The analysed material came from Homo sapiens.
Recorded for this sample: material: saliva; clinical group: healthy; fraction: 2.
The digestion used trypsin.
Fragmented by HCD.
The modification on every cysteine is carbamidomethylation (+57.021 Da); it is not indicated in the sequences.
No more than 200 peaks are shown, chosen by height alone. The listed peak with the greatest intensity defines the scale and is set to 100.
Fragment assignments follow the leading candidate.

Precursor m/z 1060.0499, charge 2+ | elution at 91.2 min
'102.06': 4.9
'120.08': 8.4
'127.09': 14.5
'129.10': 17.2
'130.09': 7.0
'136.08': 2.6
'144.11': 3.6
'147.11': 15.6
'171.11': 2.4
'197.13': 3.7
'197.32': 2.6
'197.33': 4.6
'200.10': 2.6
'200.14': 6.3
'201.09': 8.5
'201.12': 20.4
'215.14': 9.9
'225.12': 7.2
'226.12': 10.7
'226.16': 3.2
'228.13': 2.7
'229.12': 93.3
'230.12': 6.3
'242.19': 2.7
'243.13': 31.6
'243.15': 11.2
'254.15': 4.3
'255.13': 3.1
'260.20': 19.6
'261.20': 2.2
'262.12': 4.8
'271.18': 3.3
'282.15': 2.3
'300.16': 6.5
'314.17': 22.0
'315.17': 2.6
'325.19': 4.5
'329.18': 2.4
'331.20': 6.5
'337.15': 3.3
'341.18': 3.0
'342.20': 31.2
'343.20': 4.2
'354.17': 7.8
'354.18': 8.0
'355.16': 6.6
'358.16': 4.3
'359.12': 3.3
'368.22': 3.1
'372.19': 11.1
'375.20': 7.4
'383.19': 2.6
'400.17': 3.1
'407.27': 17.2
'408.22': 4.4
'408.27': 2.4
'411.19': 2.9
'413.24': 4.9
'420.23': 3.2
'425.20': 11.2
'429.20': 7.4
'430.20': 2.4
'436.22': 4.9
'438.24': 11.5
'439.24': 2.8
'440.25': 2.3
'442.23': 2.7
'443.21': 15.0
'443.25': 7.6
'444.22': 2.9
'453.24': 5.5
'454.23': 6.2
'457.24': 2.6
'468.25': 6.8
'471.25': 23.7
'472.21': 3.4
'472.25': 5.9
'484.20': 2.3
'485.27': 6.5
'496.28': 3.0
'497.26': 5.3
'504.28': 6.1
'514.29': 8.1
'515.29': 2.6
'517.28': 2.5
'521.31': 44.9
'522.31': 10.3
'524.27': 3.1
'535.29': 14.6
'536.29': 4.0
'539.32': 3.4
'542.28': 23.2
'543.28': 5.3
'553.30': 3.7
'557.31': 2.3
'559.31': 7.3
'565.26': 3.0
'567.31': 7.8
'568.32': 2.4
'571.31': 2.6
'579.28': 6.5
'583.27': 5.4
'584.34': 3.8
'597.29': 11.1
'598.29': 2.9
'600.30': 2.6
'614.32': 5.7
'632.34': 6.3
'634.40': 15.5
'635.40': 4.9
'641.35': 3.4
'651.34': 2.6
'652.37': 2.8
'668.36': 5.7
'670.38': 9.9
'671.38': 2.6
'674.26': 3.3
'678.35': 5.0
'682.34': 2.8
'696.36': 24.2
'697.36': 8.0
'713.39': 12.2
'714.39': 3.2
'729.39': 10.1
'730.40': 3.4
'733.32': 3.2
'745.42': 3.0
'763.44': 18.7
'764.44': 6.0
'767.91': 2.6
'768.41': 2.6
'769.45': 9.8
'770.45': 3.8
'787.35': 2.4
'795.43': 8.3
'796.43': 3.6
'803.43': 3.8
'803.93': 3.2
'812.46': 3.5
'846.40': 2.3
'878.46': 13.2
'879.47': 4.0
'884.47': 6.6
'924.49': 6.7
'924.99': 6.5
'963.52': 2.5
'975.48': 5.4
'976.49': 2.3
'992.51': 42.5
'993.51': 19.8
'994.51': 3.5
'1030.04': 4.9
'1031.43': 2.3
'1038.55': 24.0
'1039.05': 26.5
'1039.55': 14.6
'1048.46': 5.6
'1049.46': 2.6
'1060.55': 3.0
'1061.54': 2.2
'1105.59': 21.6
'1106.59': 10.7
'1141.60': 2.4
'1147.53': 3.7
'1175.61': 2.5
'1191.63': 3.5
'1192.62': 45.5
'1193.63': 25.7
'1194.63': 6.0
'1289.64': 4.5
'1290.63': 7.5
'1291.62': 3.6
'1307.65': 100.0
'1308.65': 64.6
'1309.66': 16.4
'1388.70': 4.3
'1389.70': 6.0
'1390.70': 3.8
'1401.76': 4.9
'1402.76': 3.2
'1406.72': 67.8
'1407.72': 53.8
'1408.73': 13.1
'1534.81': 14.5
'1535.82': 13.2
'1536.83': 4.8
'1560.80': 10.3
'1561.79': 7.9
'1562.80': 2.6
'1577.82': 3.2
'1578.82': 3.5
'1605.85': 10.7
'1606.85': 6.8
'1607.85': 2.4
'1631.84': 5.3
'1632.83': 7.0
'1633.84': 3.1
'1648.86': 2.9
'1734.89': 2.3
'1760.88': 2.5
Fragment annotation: 147.11 = y1; 260.20 = y2; 407.27 = y3; 521.31 = y4; 634.40 = y5; 763.44 = y6; 878.46 = y7; 992.51 = y8; 1105.59 = y9; 553.30 = y9++; 1192.62 = y10; 1307.65 = y11; 1406.72 = y12; 1577.82 = y13; 1648.86 = y14; 229.12 = b2; 342.20 = b3; 471.25 = b4; 542.28 = b5; 713.39 = b6; 812.46 = b7; 129.10 = y1-H2O; 130.09 = y1-NH3; 242.19 = y2-H2O; 504.28 = y4-NH3; 745.42 = y6-H2O; 975.48 = y8-NH3; 1175.61 = y10-NH3; 1289.64 = y11-H2O; 1290.63 = y11-NH3; 1388.70 = y12-H2O; 1389.70 = y12-NH3; 1560.80 = y13-NH3; 1631.84 = y14-NH3; 1760.88 = y15-NH3; 524.27 = b5-H2O; 696.36 = b6-NH3; 795.43 = b7-NH3; 201.12 = a2; 443.25 = a4; 514.29 = a5; 200.14 = internal LN-CO; 201.09 = internal EA; 215.14 = internal EL-CO; 225.12 = internal EL-H2O; 228.13 = internal LN; 243.13 = internal EL; 243.15 = internal AK[Carbamyl]; 262.12 = internal NF; 271.18 = internal K[Carbamyl]V; 314.17 = internal LEA; 354.18 = internal EAK[Carbamyl]-H2O; 358.16 = internal DEI; 359.12 = internal NDE; 372.19 = internal EAK[Carbamyl]; 375.20 = internal INF; 443.21 = internal ELEA; 457.24 = internal AK[Carbamyl]VD; 472.21 = internal LNDE; 485.27 = internal LEAK[Carbamyl]; 102.06 = imm. E; 120.08 = imm. F; 230.12 = b2 isotope; 261.20 = y2 isotope; 315.17 = internal LEA isotope; 343.20 = b3 isotope; 408.27 = y3 isotope; 444.22 = internal ELEA isotope; 472.25 = b4 isotope; 515.29 = a5 isotope; 522.31 = y4 isotope; 543.28 = b5 isotope; 635.40 = y5 isotope; 697.36 = b6-NH3 isotope; 714.39 = b6 isotope; 764.44 = y6 isotope; 796.43 = b7-NH3 isotope; 879.47 = y7 isotope; 976.49 = y8-NH3 isotope; 993.51 = y8 isotope; 994.51 = y8 2nd isotope; 1106.59 = y9 isotope; 1193.63 = y10 isotope; 1194.63 = y10 2nd isotope; 1308.65 = y11 isotope; 1309.66 = y11 2nd isotope; 1390.70 = y12-NH3 isotope; 1407.72 = y12 isotope; 1408.73 = y12 2nd isotope; 1561.79 = y13-NH3 isotope; 1562.80 = y13-NH3 2nd isotope; 1578.82 = y13 isotope; 1632.83 = y14-NH3 isotope; 1633.84 = y14-NH3 2nd isotope
Peptide: VELEAK[Carbamyl]VDSLNDEINFLK, 0.99
Elemental formula: C93H151N23O33
Monoisotopic mass: 2118.0845 Da
Precursor mass error: +0.4 ppm
Cleavages seen: 16 of 17
Protein match: Keratin, type II cytoskeletal 4 (KRT4, P19013)
Observed mass: 2118.085 Da
Order not fixed by the main ion series: V1-E2